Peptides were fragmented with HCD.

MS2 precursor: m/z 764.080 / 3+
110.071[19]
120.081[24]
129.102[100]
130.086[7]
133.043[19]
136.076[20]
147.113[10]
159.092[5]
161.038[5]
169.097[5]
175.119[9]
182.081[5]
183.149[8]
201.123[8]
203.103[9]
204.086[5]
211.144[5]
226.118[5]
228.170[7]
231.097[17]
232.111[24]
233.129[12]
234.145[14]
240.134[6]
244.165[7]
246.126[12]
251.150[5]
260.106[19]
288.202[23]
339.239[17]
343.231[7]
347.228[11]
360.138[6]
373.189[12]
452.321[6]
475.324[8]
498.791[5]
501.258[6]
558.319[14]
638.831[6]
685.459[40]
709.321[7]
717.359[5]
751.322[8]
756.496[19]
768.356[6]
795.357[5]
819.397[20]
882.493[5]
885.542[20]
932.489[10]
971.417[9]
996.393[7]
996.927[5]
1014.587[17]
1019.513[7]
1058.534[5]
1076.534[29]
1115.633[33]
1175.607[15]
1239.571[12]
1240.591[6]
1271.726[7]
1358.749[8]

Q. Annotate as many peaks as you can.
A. 120.081 is imm(F) | 129.102 is y1-H2O | 130.086 is y1-NH3 | 147.113 is y1 | 169.097 is AP internal | 201.123 is LS internal | 203.103 is TE-CO internal | 211.144 is b2-NH3 | 228.170 is b2 | 231.097 is TE internal | 234.145 is y2 | 339.239 is PLK internal | 343.231 is y6++ | 347.228 is y3 | 360.138 is TEE internal | 452.321 is PLKL internal | 475.324 is y4 | 498.791 is y9-H2O++ | 501.258 is b10-H2O++ | 558.319 is y10++ | 638.831 is b13++ | 685.459 is y6 | 756.496 is y7 | 819.397 is b8 | 885.542 is y8 | 932.489 is b9 | 1014.587 is y9 | 1019.513 is b10 | 1058.534 is b11-H2O | 1076.534 is b11 | 1115.633 is y10 | 1175.607 is b12 | 1271.726 is y12 | 1358.749 is y13

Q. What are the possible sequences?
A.
1. KVFSNGADLSGVTEEAPLKLSK	99%